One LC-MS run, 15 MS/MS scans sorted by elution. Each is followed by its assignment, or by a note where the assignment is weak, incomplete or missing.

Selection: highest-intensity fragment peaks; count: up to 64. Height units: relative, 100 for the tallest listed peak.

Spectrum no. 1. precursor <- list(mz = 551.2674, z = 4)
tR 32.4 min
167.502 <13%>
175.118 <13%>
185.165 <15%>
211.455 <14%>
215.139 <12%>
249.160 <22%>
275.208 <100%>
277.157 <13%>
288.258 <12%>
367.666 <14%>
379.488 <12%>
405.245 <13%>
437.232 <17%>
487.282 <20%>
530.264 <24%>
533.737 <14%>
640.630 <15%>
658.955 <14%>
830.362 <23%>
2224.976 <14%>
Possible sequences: none found

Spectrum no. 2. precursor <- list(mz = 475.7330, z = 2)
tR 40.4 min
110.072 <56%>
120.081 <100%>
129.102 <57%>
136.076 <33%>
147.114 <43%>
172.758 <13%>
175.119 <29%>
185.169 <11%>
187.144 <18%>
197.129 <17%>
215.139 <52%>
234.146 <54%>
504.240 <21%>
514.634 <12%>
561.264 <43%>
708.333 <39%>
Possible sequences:
1. EIFGGNADK | 95%
Precursor mass error: +1.0 ppm | Share of listed intensity explained: 59% | Stretches of unproven order: E1-I2, N6-D8
Peak identities: 120.08: immonium F | 129.10: y1-H2O | 147.11: y1 | 215.14: a2 | 504.24: b5 | 561.26: y6 | 708.33: y7

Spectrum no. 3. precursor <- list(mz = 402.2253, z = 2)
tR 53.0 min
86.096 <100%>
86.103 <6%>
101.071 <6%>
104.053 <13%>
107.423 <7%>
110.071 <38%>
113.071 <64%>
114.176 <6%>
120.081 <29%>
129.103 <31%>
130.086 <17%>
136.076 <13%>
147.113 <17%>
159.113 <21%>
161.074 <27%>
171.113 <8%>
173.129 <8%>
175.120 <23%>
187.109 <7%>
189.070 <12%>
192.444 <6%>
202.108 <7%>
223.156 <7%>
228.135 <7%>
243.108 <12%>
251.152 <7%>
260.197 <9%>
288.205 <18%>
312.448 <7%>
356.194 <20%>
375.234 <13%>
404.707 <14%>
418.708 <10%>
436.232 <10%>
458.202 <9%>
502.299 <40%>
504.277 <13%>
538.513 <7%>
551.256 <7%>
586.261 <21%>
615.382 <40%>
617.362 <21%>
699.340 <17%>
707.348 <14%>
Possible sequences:
1. GMLGNAIK | 70%
Peak identities: 86.10: immonium L/I | 104.05: immonium M | 129.10: y1-H2O | 130.09: y1-NH3 | 147.11: y1 | 161.07: a2 | 189.07: b2 | 243.11: int. GNA | 260.20: y2 | 356.19: int. LGNA | 502.30: y5 | 615.38: y6

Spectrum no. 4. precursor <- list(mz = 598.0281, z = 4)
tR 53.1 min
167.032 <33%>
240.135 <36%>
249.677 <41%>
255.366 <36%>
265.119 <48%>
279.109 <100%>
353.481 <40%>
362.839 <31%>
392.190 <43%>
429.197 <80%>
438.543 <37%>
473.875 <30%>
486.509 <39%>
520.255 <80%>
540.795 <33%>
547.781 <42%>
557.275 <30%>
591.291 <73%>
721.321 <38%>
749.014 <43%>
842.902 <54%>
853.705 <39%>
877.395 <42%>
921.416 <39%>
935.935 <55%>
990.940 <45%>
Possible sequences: unidentified

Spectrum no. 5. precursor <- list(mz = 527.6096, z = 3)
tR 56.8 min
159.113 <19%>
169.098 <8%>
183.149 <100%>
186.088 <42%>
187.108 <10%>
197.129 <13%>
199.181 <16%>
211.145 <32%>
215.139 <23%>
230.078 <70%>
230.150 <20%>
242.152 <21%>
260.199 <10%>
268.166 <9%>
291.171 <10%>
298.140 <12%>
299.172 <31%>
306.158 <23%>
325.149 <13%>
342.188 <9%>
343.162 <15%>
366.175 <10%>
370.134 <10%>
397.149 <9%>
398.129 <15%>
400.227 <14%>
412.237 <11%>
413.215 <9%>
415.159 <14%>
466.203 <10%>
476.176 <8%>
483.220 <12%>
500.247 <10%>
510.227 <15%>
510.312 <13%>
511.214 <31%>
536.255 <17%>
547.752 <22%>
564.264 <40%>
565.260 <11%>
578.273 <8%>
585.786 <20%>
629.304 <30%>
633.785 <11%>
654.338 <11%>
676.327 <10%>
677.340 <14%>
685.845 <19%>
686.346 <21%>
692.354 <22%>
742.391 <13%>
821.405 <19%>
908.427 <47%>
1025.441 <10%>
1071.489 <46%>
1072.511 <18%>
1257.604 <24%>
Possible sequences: no reliable match

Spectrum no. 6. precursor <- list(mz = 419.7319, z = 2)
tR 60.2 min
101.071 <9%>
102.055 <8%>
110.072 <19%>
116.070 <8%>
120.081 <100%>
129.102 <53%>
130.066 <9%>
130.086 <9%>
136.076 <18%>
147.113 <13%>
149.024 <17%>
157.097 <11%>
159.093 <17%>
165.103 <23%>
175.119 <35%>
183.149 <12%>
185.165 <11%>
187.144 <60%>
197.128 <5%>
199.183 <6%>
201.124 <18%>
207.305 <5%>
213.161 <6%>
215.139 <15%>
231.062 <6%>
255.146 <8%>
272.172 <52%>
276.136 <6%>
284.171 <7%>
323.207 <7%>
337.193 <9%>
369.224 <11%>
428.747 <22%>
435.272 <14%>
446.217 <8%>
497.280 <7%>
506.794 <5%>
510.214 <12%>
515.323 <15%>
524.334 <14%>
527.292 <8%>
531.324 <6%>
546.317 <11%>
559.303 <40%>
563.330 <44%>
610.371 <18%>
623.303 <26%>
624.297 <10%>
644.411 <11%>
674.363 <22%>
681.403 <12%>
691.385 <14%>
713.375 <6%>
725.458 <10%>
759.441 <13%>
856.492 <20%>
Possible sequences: no peptide assigned

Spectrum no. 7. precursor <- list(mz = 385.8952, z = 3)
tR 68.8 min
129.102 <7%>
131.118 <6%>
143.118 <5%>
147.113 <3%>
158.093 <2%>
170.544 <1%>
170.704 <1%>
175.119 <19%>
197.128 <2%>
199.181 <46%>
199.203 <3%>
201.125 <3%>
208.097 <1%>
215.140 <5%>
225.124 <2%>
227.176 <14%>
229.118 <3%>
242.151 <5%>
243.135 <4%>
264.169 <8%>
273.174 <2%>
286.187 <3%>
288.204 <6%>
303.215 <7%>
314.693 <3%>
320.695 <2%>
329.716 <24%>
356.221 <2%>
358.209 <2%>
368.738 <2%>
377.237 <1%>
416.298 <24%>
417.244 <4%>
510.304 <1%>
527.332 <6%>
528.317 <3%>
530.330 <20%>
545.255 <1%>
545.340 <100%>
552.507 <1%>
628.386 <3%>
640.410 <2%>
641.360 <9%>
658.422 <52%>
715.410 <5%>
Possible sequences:
1. LDLVSPDLKR | 90%
Precursor mass error: -1.9 ppm | Share of listed intensity explained: 17% | Stretches of unproven order: L1-D2, L3-V4, P6-D7
Peak identities: 158.09: y1-NH3 | 175.12: y1 | 201.13: a2 | 229.12: b2 | 286.19: y2-NH3 | 303.22: y2 | 314.69: y5++ | 358.21: y6++ | 416.30: y3 | 715.41: y6

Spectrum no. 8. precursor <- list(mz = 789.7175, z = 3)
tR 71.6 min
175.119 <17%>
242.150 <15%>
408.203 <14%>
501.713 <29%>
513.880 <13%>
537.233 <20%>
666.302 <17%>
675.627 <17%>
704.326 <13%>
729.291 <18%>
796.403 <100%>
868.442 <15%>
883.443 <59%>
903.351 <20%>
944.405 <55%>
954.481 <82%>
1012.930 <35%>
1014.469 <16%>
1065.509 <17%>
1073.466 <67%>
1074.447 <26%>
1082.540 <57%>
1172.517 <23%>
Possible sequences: unassigned

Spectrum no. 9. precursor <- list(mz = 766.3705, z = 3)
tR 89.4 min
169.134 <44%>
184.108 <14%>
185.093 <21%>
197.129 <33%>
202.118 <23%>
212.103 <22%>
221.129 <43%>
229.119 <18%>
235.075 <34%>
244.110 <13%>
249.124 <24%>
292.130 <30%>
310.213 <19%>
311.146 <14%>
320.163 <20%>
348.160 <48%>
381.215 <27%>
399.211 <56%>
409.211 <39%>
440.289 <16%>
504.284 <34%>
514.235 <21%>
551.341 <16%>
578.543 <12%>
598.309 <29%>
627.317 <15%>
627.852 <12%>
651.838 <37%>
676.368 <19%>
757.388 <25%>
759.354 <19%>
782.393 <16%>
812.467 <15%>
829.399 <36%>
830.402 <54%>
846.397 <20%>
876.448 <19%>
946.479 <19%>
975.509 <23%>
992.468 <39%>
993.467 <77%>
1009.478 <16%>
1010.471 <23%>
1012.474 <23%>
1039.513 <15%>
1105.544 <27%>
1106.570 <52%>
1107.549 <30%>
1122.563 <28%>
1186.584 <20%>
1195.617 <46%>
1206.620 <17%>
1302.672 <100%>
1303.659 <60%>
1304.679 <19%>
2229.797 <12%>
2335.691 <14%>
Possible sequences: unidentified
Part of the spectrum fits: QTPVLYAMLDHSR (2+), giving 399.21: y3 | 514.24: y4 | 627.32: y5 | 829.40: y7 | 992.47: y8 | 1105.54: y9

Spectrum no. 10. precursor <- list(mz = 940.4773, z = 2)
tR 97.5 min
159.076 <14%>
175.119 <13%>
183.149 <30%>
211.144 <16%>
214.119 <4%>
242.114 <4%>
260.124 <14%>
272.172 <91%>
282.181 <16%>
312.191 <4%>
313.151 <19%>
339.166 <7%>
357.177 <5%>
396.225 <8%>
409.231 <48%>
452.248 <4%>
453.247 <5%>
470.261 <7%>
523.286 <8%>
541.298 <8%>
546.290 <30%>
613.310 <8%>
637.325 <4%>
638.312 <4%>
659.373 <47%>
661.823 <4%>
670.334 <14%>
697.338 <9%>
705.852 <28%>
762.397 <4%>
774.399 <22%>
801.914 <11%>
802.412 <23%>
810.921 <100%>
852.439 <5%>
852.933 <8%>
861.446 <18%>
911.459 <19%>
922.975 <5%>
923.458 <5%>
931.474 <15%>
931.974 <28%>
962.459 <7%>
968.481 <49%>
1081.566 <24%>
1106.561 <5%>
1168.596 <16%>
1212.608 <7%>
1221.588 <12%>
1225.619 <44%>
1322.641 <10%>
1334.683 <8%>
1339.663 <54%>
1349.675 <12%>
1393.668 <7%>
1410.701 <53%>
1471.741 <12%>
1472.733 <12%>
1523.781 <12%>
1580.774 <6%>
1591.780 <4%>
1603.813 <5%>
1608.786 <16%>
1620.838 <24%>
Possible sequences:
1. GPPRNAGEIGEMKDGVPR | 35%
Peak identities: 175.12: y1 | 272.17: y2 | 802.41: y7 | 931.47: y8 | 931.97: parent-NH3++ | 1212.61: y11-H2O | 1472.73: y14 | 1591.78: b16-NH3 | 1608.79: b16

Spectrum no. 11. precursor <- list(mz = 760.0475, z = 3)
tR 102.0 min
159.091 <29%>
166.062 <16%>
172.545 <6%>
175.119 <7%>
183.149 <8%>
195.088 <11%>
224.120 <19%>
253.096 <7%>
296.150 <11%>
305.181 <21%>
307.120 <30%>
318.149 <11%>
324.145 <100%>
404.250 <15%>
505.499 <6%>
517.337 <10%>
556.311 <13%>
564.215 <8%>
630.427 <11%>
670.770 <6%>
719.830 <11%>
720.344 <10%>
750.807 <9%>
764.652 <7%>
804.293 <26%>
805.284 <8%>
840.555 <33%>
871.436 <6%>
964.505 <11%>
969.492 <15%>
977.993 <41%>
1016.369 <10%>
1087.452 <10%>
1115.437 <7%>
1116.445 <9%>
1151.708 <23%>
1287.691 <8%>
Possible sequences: no reliable match

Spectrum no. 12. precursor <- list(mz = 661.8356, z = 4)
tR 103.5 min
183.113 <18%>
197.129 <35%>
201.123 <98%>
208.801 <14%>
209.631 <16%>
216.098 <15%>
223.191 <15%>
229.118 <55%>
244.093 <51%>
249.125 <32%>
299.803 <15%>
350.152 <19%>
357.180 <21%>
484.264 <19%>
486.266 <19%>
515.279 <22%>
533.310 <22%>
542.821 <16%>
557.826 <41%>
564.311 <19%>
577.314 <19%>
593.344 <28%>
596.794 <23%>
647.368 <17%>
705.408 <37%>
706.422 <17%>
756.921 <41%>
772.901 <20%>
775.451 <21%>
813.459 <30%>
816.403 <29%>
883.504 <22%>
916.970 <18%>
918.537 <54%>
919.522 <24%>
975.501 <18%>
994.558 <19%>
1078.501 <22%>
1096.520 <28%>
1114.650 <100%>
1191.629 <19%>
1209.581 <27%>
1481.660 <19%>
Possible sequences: unknown

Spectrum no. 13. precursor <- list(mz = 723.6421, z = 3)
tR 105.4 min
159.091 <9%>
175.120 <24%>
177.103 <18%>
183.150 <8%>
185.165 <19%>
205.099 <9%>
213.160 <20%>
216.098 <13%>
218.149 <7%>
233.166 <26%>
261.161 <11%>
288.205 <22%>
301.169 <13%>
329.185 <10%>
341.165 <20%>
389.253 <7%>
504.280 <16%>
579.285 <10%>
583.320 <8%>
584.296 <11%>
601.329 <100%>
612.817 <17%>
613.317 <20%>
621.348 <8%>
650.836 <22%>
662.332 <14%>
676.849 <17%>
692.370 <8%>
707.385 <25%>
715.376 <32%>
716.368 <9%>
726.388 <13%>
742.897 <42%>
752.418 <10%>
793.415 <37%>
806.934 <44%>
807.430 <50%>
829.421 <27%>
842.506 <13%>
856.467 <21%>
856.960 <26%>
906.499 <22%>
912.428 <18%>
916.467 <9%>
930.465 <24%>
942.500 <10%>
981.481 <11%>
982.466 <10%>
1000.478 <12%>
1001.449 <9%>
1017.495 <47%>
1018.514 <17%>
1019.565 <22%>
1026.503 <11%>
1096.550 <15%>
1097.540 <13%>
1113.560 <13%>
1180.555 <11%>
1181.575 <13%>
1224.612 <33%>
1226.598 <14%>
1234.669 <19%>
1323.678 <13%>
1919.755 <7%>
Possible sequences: no reliable match

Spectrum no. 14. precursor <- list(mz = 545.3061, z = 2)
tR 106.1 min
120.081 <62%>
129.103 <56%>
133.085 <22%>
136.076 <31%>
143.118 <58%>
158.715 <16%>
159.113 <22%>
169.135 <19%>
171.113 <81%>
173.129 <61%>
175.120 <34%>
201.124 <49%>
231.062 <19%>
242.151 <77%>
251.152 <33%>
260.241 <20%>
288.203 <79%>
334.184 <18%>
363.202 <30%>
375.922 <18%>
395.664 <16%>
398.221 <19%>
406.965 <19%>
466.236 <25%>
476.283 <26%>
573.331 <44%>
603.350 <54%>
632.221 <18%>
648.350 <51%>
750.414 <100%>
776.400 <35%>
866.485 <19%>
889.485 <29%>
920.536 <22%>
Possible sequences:
1. SLLQWVTSR | 85%
Precursor mass error: -0.2 ppm | Share of listed intensity explained: 23% | Stretches of unproven order: S1-L2, W5-V6, T7-S8
Peak identities: 173.13: a2 | 175.12: y1 | 201.12: b2 | 363.20: y3 | 648.35: y5 | 776.40: y6 | 889.49: y7

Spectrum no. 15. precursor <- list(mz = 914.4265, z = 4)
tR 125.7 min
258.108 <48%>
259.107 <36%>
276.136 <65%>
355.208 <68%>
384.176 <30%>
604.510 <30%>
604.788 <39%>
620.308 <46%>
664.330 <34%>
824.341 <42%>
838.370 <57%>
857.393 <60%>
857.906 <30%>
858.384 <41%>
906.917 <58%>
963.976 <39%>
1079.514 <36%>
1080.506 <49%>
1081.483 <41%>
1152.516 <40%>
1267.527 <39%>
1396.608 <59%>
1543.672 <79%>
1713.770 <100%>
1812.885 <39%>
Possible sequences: unidentified

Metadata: The sample is from Mus musculus. The proteins were cleaved with trypsin. Spectra were acquired by HCD fragmentation; the instrument was Orbitrap Exploris 480.